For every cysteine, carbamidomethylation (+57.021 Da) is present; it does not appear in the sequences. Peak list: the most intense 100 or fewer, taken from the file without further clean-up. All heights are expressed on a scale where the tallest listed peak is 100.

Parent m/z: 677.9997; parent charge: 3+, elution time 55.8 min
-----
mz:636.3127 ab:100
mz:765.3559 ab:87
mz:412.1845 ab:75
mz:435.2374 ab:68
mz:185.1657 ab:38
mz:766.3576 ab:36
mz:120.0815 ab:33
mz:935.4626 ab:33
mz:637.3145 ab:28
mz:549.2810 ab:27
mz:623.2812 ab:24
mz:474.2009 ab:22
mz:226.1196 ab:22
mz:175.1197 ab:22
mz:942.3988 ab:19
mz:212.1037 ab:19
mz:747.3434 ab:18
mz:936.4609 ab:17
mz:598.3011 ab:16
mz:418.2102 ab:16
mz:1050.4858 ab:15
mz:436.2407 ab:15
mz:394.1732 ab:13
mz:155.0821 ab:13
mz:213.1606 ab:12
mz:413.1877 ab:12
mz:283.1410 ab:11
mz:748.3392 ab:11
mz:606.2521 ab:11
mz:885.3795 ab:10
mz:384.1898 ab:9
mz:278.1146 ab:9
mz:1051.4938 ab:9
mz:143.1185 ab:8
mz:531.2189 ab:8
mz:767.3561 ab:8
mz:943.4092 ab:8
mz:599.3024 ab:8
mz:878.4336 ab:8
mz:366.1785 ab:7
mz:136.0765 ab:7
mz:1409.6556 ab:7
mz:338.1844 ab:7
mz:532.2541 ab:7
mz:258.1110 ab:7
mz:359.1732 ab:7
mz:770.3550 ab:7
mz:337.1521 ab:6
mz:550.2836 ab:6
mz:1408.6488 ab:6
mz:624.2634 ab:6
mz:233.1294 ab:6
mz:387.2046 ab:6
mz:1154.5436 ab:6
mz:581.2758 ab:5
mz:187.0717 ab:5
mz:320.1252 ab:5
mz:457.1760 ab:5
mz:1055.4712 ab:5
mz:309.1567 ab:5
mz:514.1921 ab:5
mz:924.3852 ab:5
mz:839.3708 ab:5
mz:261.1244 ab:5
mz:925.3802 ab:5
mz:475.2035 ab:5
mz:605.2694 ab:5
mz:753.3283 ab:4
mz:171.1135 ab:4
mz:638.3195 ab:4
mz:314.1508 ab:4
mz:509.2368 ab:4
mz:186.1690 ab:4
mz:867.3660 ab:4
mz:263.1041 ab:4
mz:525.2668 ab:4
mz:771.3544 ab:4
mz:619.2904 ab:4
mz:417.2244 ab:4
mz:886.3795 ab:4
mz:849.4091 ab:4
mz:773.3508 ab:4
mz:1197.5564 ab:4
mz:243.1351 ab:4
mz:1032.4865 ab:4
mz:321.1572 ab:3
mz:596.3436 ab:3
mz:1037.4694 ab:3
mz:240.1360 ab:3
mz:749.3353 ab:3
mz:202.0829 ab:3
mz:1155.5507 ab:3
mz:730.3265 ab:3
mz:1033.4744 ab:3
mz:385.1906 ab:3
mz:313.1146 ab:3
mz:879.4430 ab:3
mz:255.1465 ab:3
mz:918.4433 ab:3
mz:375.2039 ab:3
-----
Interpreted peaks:
y1 +R 175.1197
y2 +Y 338.1844
y3 +P 435.2374
y4 +N 549.2810
y5 +S 636.3127
y6 +E 765.3559
y7 +L 878.4336
y8 +G 935.4626
y9 +D 1050.4858
y10 +F 1197.5564
y12 +PN 1408.6488
b2 +LV 213.1606
b12 1154.5436
y2-NH3 321.1572
y3-H2O 417.2244
y3-NH3 418.2102
y4-NH3 532.2541
y5-NH3 619.2904
y6-H2O 747.3434
y8-NH3 918.4433
y9-H2O 1032.4865
a2 185.1657
int. GL-CO 143.1185
int. PG 155.0821
int. GL 171.1135
int. GE 187.0717
int. SN 202.0829
int. PN 212.1037
int. PGA 226.1196
int. PY-CO 233.1294
int. LE 243.1351
int. AGE 258.1110
int. PY 261.1244
int. FD 263.1041
int. PGAG 283.1410
int. FDG 320.1252
int. PNF 359.1732
int. PGAGE 412.1845
int. PNFD 474.2009
int. PGAGEP 509.2368
int. PNFDG 531.2189
F immonium 120.0815
Y immonium 136.0765
a2 isotope 186.1690
int. PGAGE isotope 413.1877
y3 isotope 436.2407
int. PNFD isotope 475.2035
y4 isotope 550.2836
y5 isotope 637.3145
y5 2nd isotope 638.3195
y6 isotope 766.3576
y6 2nd isotope 767.3561
y7 isotope 879.4430
y8 isotope 936.4609
y9 isotope 1051.4938
b12 isotope 1155.5507
y12 isotope 1409.6556
What it could be:
1) LVPGAGEPNFDGLESNPYR | almost certain
Precursor error: +3.7 ppm
Matched intensity: 77%
Bond coverage: 12 of 18
Taxon: Homo sapiens

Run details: Species of origin: Homo sapiens. Peptides were fragmented with HCD.